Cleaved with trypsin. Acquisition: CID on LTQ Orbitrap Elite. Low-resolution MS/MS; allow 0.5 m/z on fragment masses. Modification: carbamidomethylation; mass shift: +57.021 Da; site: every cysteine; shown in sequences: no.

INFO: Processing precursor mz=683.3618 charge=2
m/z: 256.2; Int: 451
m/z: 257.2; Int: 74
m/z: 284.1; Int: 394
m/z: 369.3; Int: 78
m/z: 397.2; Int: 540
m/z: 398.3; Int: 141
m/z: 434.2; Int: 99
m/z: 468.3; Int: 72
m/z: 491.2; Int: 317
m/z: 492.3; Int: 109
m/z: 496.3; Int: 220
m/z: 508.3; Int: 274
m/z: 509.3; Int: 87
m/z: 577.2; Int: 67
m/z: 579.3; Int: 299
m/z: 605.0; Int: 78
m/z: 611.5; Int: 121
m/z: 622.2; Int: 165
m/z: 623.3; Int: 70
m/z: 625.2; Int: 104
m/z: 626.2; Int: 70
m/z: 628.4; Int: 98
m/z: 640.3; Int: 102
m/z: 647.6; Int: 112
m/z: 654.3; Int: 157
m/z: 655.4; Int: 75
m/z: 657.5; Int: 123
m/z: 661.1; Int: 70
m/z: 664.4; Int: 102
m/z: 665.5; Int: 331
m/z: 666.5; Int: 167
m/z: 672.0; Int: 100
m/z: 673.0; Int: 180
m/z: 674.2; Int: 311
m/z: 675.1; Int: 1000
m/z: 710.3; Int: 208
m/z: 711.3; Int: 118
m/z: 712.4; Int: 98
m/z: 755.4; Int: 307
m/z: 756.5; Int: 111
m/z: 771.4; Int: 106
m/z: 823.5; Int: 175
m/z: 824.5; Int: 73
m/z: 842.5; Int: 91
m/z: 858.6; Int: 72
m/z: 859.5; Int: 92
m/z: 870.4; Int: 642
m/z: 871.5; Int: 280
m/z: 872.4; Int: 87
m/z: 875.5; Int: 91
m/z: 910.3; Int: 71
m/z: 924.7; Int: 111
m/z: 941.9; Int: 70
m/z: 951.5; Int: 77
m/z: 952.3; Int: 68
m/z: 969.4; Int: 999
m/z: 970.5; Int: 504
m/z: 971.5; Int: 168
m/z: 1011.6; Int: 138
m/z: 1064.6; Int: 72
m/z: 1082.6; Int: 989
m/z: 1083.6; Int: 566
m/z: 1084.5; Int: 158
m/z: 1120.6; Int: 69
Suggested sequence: K[Acetyl]IIVDTYGGMAR
Est. probability: 99%
Other candidates: none
Molecular formula: C60H100N16O18S; Share of listed intensity explained: 59%; Bonds covered: 8 of 11; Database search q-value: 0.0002; Neutral mass: 1364.709 Da
Peak labels: [(256.2, "a2"), (284.1, "b2"), (369.3, "a3"), (397.2, "b3"), (398.3, "b3 M+1"), (434.2, "y4"), (468.3, "a4"), (491.2, "y5"), (492.3, "y5 M+1"), (496.3, "b4"), (611.5, "b5"), (654.3, "y6"), (655.4, "y6 M+1"), (674.2, "p-H2O^2"), (755.4, "y7"), (756.5, "y7 M+1"), (858.6, "b7-NH3"), (870.4, "y8"), (871.5, "y8 M+1"), (875.5, "b7"), (951.5, "y9-H2O"), (969.4, "y9"), (970.5, "y9 M+1"), (1064.6, "y10-H2O"), (1082.6, "y10"), (1083.6, "y10 M+1"), (1120.6, "b10")]